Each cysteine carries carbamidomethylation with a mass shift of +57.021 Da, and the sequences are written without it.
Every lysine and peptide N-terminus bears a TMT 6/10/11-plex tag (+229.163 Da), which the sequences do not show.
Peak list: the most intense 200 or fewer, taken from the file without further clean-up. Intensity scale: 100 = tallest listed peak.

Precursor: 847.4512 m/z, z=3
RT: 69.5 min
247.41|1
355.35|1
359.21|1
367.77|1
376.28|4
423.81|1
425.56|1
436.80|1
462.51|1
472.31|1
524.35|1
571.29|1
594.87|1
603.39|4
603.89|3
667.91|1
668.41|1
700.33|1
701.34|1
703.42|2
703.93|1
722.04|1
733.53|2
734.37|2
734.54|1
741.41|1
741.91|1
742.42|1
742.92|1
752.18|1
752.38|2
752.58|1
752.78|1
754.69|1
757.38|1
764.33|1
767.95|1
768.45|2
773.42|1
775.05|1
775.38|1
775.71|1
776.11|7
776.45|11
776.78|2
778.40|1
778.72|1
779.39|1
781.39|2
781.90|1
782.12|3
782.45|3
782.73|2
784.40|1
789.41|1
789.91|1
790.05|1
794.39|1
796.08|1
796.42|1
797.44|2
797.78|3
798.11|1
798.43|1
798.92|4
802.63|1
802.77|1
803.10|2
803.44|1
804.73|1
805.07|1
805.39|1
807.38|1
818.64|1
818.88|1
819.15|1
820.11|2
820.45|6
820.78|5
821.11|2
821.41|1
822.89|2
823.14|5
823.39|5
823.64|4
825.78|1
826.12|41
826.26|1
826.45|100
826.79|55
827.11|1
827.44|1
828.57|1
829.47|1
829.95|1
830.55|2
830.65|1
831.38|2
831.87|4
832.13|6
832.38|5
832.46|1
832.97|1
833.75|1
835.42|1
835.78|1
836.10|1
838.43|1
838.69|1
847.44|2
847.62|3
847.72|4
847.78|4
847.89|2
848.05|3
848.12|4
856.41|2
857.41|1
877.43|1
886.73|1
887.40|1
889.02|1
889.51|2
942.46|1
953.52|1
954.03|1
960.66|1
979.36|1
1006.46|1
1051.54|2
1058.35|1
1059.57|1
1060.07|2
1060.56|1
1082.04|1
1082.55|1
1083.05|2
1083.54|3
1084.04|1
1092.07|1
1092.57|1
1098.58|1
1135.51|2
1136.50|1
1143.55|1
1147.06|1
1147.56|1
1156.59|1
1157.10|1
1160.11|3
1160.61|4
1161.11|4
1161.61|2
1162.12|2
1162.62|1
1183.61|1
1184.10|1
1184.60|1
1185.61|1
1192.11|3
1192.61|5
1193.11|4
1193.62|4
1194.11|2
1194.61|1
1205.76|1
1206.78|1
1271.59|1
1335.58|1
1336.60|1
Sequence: EM(+15.99)EELEEAEGTSNLKK
Confidence in the match: 0.90
Modifications: oxidation on M2; Precursor mass error: +0.9 ppm; Share of listed intensity explained: 51%; Bonds covered: 13 of 15; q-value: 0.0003; Observed mass: 2539.332 Da
Fragment matches:
- b1, 359.21
- y1, 376.28
- y3^2, 423.81
- y5^2, 524.35
- b3-CH4SO, 571.29
- y7-NH3^2, 594.87
- y7^2, 603.39
- y7^2 13C, 603.89
- y8^2, 667.91
- y8^2 13C, 668.41
- b4-CH4SO, 700.33
- b4-CH4SO 13C, 701.34
- y9^2, 703.42
- y9^2 13C, 703.93
- y2, 733.53
- y2 13C, 734.54
- b4, 764.33
- y10^2, 767.95
- y10^2 13C, 768.45
- parent-CH4SO^3, 826.12
- parent-CH4SO^3 13C, 826.45
- parent-CH4SO^3 13C2, 826.79
- parent-CH4SO^3 13C3, 827.11
- b5, 877.43
- y13^2, 953.52
- y4, 960.66
- b6, 1006.46
- b15^2, 1083.05
- b15^2 13C, 1083.54
- b15^2 13C2, 1084.04
- b7, 1135.51
- y7, 1205.76
- y7 13C, 1206.78
- b9-CH4SO, 1271.59
- b9, 1335.58

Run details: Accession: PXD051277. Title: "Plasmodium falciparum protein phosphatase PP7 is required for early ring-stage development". Sample origin: Plasmodium falciparum 3D7. Conditions of this sample: strain: 3D7 DiCre PP7-HA:loxP; material: schizonts (saponin-lysed parasite pellet); medium: RPMI 1640 with Albumax II in human erythrocytes; extract: SMOAC phosphopeptide enrichment, basic reversed-phase fractionation; tmt channels: vehicle (DMSO) vs rapamycin-induced PP7 disruption, 5 each; fraction: fraction 4. Cleaved with trypsin. Setup: Orbitrap Eclipse, CID.